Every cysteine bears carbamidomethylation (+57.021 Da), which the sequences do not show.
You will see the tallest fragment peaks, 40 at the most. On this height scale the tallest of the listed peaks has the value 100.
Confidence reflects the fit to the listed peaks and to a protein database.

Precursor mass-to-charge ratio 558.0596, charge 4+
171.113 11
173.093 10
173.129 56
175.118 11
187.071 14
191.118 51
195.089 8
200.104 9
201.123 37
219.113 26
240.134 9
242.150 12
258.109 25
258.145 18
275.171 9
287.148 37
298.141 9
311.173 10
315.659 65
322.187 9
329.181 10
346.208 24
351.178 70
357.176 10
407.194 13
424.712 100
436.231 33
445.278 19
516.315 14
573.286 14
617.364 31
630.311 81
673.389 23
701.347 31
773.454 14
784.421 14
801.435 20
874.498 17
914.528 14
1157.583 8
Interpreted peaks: y2-NH3 at 258.145; y2 at 275.171; y3-NH3 at 329.181; y3 at 346.208; y4 at 445.278; y5 at 516.315; y6 at 617.364; y8 at 773.454; y9 at 874.498; b11 at 1157.583
Peptide matches: {"TKEQVTNVGEAVVTGVTAVAQK": 0.90}
Elemental formula: C95H165N27O34 | Theoretical neutral mass: 2228.2012 Da | Mass error: +3.6 ppm | Protein's organism: Felis catus | Precursor neutral mass: 2228.209 Da | Order taken from the database: T1-A11, G15-V16, Q21-K22

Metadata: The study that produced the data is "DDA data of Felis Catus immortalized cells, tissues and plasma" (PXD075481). Species of origin: Felis catus. Sample conditions: material: brain tissue; health: healthy. Peptides were produced with trypsin as the protease. Note that the data were acquired on Q Exactive HF with HCD fragmentation.